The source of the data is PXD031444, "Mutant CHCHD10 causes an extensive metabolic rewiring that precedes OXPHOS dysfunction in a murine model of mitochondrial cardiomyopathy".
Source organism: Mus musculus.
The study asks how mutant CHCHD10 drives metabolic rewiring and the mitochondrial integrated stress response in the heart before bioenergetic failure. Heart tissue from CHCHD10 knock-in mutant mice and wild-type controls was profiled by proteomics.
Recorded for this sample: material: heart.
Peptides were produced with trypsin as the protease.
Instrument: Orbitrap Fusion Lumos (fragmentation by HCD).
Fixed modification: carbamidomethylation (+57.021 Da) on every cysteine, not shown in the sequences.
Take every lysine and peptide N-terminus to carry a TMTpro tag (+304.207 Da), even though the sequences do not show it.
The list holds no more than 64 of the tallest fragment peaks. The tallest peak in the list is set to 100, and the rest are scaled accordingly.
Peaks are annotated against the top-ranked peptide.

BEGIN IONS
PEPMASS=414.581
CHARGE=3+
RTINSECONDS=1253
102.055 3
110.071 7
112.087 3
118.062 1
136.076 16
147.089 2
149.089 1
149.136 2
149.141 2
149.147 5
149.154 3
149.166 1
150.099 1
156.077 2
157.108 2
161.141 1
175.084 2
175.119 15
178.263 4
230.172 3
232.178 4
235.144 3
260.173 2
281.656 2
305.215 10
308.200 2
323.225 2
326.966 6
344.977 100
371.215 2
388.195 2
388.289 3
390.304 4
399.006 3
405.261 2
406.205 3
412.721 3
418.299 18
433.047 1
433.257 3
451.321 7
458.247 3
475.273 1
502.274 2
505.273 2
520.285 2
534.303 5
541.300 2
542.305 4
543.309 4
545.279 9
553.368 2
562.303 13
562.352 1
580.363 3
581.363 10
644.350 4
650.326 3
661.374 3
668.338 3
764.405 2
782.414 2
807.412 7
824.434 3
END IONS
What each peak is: 175.119 y1 +R; 475.273 y4 +SGR; 562.303 y5 +S; 281.656 y5++; 661.374 y6 +V; 824.434 y7 +Y; 412.721 y7++; 418.299 b1 +L; 581.363 b2 +Y; 157.108 y1-H2O; 371.215 y3-NH3; 458.247 y4-NH3; 545.279 y5-NH3; 644.350 y6-NH3; 807.412 y7-NH3; 390.304 a1; 553.368 a2; 388.195 internal SSGR; 112.087 immonium R-NH3; 136.076 immonium Y; 305.215 cleaved tag
Assignment: LYVSSGRR - 99%
Modifications: only the fixed ones; Explained intensity: 38%; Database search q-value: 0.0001; Protein match: Hemopexin (Hpx, Q91X72); Location: 370-377; Order not fixed by the main ion series: S5-R7